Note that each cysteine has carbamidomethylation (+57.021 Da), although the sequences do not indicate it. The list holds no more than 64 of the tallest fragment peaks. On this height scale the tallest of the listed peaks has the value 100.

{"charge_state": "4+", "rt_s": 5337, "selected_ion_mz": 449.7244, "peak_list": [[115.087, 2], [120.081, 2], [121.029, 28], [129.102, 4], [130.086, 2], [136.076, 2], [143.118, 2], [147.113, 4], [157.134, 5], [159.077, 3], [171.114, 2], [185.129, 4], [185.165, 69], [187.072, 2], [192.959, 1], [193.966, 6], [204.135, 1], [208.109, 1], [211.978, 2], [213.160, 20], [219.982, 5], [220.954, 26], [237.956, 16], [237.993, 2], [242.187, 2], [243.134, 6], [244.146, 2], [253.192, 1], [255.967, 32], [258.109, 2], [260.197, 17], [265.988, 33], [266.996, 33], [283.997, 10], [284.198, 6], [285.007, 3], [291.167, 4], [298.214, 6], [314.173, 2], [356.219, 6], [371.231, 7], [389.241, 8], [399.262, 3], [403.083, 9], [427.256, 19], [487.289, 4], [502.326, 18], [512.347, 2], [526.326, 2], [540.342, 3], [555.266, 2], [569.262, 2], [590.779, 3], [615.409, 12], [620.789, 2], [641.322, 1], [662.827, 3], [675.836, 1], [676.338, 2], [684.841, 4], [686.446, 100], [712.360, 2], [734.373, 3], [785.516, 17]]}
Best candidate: AADAVSEALLASATPVSGK with a calcium ion in place of two protons (+37.947 Da); the site is not settled
Confidence: toss-up
Lower-ranked matches: none
Identified fragments: 147.113 y1, 204.135 y2, 291.167 y3, 487.289 y5, 244.146 y5++, 641.322 y13++, 684.841 y14++, 734.373 y15++, 258.109 b3, 129.102 y1-H2O, 130.086 y1-NH3, 675.836 y14-H2O++, 115.087 a2, 676.338 y14-H2O++ 13C

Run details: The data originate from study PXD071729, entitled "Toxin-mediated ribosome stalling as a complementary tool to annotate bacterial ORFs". The sample is from Mycobacterium tuberculosis H37Rv. Peptides were produced with trypsin as the protease. Run on Orbitrap Eclipse.